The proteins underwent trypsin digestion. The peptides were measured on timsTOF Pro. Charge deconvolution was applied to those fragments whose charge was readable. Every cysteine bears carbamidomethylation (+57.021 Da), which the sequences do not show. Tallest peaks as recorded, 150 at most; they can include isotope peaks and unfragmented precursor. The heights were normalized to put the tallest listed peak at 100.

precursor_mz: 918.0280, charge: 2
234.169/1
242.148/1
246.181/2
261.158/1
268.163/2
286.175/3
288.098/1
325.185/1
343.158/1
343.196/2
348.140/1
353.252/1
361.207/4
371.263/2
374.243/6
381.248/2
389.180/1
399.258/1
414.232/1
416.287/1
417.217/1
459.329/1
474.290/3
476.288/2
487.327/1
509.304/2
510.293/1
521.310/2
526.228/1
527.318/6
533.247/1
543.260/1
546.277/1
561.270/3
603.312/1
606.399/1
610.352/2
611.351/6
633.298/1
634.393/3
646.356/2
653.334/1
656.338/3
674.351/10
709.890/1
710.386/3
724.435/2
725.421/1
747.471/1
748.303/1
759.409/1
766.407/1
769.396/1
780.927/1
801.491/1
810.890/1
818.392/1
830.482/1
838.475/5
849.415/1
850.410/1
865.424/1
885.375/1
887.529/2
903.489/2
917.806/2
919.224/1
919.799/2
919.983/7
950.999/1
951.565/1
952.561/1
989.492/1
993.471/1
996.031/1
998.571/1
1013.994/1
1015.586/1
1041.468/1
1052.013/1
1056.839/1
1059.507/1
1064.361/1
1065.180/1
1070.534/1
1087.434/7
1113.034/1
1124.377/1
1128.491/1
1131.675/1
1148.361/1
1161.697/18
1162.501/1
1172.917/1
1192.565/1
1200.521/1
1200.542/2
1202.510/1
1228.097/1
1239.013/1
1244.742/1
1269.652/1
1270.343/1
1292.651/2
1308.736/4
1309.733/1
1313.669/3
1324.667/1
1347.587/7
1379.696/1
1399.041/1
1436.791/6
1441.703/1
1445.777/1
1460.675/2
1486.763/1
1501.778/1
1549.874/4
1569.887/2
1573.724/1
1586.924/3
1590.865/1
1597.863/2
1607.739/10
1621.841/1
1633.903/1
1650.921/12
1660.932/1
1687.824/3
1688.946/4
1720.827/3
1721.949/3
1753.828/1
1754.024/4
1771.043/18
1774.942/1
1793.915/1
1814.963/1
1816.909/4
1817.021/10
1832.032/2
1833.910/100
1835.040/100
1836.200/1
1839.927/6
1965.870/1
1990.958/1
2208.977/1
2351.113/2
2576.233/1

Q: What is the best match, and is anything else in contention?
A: IATLQM[Oxidation]PLLNLHLDVK
Conf.: 0.99
Other contenders: none in contention

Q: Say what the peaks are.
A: y2+ = 246.18, b3-H2O+ = 268.16, b3+ = 286.18, y3-H2O+ = 343.20, y3+ = 361.21, a4+ = 371.26, b4-H2O+ = 381.25, b4+ = 399.26, internal ATLQ = 414.23, y4+ = 474.29, y8++ = 476.29, b5-H2O+ = 509.30, b5-NH3+ = 510.29, b5+ = 527.32, b6-CH4SO+ = 610.35, y5+ = 611.35, y11-NH3++ = 646.36, b6-H2O+ = 656.34, b6+ = 674.35, y12-H2O++ = 709.89, y12-NH3++ = 710.39, y6+ = 724.44, y7+ = 838.48, y8+ = 951.57, y10+ = 1161.70, y11-CH4SO+ = 1244.74, y11+ = 1308.74, y11+ isotope = 1309.73, y12+ = 1436.79, y13+ = 1549.87, y14-CH4SO+ = 1586.92, y14-NH3+ = 1633.90, y14+ = 1650.92, a15+ = 1660.93, b15+ = 1688.95, y15+ = 1721.95, prec+ = 1835.04